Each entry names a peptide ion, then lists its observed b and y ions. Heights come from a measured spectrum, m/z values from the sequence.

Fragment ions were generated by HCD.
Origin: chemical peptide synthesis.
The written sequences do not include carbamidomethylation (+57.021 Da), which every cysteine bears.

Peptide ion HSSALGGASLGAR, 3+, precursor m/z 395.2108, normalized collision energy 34
pk 175.119 70 y1
pk 208.634 3 y4^2
pk 225.098 29 b2
pk 246.156 5 y2
pk 248.629 5 b5^2
pk 252.150 3 y5^2
pk 277.140 9 b6^2
pk 303.178 100 y3
pk 305.651 3 b7^2
pk 312.130 13 b3
pk 383.167 69 b4
pk 416.262 45 y4
pk 496.251 15 b5
pk 503.294 73 y5
pk 553.273 7 b6
pk 574.331 10 y6
pk 610.294 28 b7
pk 631.352 9 y7
pk 681.331 6 b8
pk 688.374 27 y8
pk 768.363 3 b9

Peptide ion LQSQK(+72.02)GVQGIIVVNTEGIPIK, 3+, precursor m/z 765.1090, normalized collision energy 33
pk 147.113 61 y1
pk 242.150 32 b2
pk 260.197 13 y2
pk 329.182 13 b3
pk 357.250 100 y3
pk 407.227 8 b7^2
pk 457.241 17 b4
pk 471.256 8 b8^2
pk 499.767 43 b9^2
pk 527.355 18 y5
pk 556.309 21 b10^2
pk 656.398 8 y6
pk 657.357 7 b5
pk 714.378 18 b6
pk 757.445 9 y7
pk 813.446 19 b7
pk 871.488 42 y8
pk 970.557 49 y9
pk 998.527 52 b9
pk 1069.625 32 y10
pk 1111.611 19 b10
pk 1182.709 29 y11

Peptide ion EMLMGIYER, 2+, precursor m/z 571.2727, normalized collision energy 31
pk 175.119 45 y1
pk 261.090 38 b2
pk 304.162 11 y2
pk 319.169 2 y5^2
pk 374.174 5 b3
pk 467.225 33 y3
pk 505.215 1 b4
pk 580.309 11 y4
pk 637.330 100 y5
pk 675.320 1 b6
pk 768.371 69 y6
pk 881.455 37 y7

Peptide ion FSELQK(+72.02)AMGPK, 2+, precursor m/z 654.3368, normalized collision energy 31
pk 147.113 47 y1
pk 235.108 65 b2
pk 244.166 100 y2
pk 301.187 73 y3
pk 364.150 45 b3
pk 403.208 5 b6^2
pk 432.228 30 y4
pk 472.765 12 y8^2
pk 477.234 6 b4
pk 503.265 54 y5
pk 580.803 6 y10^2
pk 605.293 1 b5
pk 703.381 81 y6
pk 805.409 3 b6
pk 831.439 75 y7
pk 944.523 60 y8
pk 1007.487 1 b8
pk 1064.508 15 b9
pk 1073.566 46 y9
pk 1160.598 28 y10

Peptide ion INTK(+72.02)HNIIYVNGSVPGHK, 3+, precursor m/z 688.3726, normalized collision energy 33
pk 147.113 3 y1
pk 228.134 6 b2
pk 284.172 8 y2
pk 329.182 1 b3
pk 333.682 2 b5^2
pk 341.188 4 y7^2
pk 341.193 4 y3
pk 390.704 9 b6^2
pk 398.209 2 y8^2
pk 438.246 100 y4
pk 447.246 16 b7^2
pk 447.743 8 y9^2
pk 503.788 5 b8^2
pk 529.275 4 y10^2
pk 537.314 7 y5
pk 585.319 2 b9^2
pk 585.817 1 y11^2
pk 624.346 5 y6
pk 666.357 11 b5
pk 681.368 23 y7
pk 780.400 25 b6
pk 795.411 46 y8
pk 893.484 44 b7
pk 894.479 39 y9
pk 918.492 2 y16^2
pk 1006.568 29 b8
pk 1057.542 25 y10
pk 1169.631 12 b9
pk 1170.627 12 y11
pk 1268.700 2 b10

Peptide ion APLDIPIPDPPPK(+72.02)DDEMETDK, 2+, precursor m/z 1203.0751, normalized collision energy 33
pk 147.113 7 y1
pk 169.097 8 b2
pk 262.140 5 y2
pk 282.181 6 b3
pk 363.187 4 y3
pk 397.208 54 b4
pk 510.292 21 b5
pk 607.345 7 b6
pk 688.798 7 y11^2
pk 737.324 30 y12^2
pk 867.340 4 y7
pk 1279.536 13 y10
pk 1376.589 21 y11
pk 1473.641 100 y12
pk 1685.721 6 y14

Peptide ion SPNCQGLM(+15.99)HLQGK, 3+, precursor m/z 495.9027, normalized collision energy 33
pk 147.113 31 y1
pk 185.092 62 b2
pk 204.134 94 y2
pk 291.672 33 y5^2
pk 299.135 8 b3
pk 332.193 66 y3
pk 365.189 21 y6^2
pk 421.731 5 y7^2
pk 445.277 79 y4
pk 450.242 29 y8^2
pk 514.271 7 y9^2
pk 582.336 100 y5
pk 644.246 6 b6
pk 729.371 35 y6
pk 842.455 9 y7
pk 899.477 51 y8
pk 1027.535 11 y9

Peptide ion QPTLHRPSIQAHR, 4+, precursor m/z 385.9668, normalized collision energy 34
pk 156.593 18 y2^2
pk 175.119 100 y1
pk 192.111 7 y3^2
pk 226.119 8 b2
pk 312.178 40 y2
pk 356.198 10 y6^2
pk 367.872 12 y9^3
pk 383.215 68 y3
pk 482.775 11 y8^2
pk 511.274 26 y4
pk 515.793 12 b9^2
pk 551.305 24 y9^2
pk 624.358 9 y5
pk 711.390 8 y6
pk 808.442 19 y7

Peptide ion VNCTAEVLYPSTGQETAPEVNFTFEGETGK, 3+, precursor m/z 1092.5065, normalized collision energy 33
pk 147.113 35 y1
pk 214.119 12 b2
pk 305.182 28 y3
pk 491.246 24 y5
pk 620.289 29 y6
pk 675.277 18 b6
pk 727.844 16 y13^2
pk 767.357 15 y7
pk 868.405 20 y8
pk 1015.473 26 y9
pk 1113.513 29 y21^2
pk 1129.516 27 y10
pk 1454.680 100 y13

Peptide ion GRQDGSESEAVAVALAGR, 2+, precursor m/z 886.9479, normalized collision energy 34
pk 175.119 42 y1
pk 214.130 22 b2
pk 232.140 10 y2
pk 303.178 9 y3
pk 342.188 10 b3
pk 416.262 13 y4
pk 457.215 100 b4
pk 487.299 18 y5
pk 509.215 18 b10^2
pk 514.237 7 b5
pk 558.749 13 b11^2
pk 586.367 11 y6
pk 594.268 31 b12^2
pk 643.802 6 b13^2
pk 657.404 26 y7
pk 679.321 6 b14^2
pk 730.311 17 b7
pk 756.473 9 y8
pk 771.381 4 b16^2
pk 827.510 29 y9
pk 946.386 17 b9
pk 956.552 12 y10
pk 1017.423 19 b10
pk 1043.584 42 y11
pk 1116.492 12 b11
pk 1172.627 13 y12
pk 1187.529 25 b12
pk 1259.659 11 y13
pk 1286.597 8 b13
pk 1316.680 98 y14
pk 1357.634 25 b14
pk 1431.707 23 y15
pk 1470.718 9 b15
pk 1559.766 22 y16
pk 1598.777 9 b17

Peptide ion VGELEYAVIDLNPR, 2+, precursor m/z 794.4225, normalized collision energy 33
pk 157.097 32 b2
pk 175.119 100 y1
pk 272.172 21 y2
pk 286.140 36 b3
pk 399.224 18 b4
pk 499.299 74 y4
pk 727.410 49 y6
pk 826.478 28 y7
pk 897.515 18 y8
pk 1060.579 21 y9
pk 1189.621 18 y10
pk 1302.705 50 y11